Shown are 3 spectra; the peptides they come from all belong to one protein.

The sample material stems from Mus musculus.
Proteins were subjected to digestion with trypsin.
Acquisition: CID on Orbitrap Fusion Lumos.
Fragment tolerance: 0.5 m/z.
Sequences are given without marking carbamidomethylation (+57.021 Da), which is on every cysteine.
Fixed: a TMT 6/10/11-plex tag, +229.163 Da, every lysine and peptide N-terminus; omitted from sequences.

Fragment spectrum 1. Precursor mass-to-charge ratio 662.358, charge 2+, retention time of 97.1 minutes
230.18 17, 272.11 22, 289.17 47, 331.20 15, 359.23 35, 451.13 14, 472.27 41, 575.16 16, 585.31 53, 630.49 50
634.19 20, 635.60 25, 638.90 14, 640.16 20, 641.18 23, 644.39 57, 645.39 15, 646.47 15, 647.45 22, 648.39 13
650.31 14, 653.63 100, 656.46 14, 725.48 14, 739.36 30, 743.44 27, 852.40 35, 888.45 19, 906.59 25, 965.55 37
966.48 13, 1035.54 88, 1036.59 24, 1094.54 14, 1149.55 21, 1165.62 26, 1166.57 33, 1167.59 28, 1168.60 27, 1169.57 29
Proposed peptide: ELLASYENR, probability 99%
Ion assignments:
mz,ion
272.11,y2-NH3
289.17,y2
331.20,a1
359.23,b1
472.27,b2
585.31,b3
650.31,y5-H2O
653.63,precursor-H2O 2+
656.46,b4
725.48,b5-H2O
739.36,y6
743.44,b5
852.40,y7
888.45,b6-H2O
906.59,b6
965.55,y8
966.48,y8 iso1
1035.54,b7
1036.59,b7 iso1
1149.55,b8

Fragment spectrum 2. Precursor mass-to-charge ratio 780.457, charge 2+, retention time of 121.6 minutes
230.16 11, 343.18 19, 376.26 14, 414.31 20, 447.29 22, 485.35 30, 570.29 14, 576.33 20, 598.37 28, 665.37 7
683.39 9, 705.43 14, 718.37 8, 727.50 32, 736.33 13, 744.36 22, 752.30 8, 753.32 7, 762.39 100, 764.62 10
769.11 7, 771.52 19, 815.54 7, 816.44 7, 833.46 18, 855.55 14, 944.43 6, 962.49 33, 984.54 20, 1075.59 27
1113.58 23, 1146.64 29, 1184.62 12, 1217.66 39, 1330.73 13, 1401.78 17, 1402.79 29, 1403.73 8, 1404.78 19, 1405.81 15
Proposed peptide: LAALEQEEAK, probability 99%
Ion assignments:
mz,ion
343.18,b1
376.26,y1
414.31,b2
447.29,y2
485.35,b3
576.33,y3
598.37,b4
705.43,y4
727.50,b5
771.52,precursor-H2O 2+
815.54,y5-H2O
833.46,y5
855.55,b6
944.43,y6-H2O
962.49,y6
984.54,b7
1075.59,y7
1113.58,b8
1146.64,y8
1184.62,b9
1217.66,y9

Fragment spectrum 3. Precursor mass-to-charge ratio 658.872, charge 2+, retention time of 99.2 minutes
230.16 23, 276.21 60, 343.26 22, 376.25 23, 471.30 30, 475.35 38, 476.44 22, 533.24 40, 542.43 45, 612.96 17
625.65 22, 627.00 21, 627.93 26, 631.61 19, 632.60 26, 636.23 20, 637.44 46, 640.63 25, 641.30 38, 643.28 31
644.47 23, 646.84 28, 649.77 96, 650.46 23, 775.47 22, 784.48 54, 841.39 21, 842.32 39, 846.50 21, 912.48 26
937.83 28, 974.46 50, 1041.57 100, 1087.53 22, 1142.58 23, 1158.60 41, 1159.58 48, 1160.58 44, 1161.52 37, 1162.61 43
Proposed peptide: LQALEQETR, probability 99%
Ion assignments:
mz,ion
276.21,y2
343.26,b1
471.30,b2
533.24,y4
542.43,b3
637.44,b4-H2O
649.77,precursor-H2O 2+
775.47,y6
784.48,b5
846.50,y7
912.48,b6
974.46,y8
1041.57,b7
1142.58,b8

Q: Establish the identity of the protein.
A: Periplakin (Ppl, Q9R269).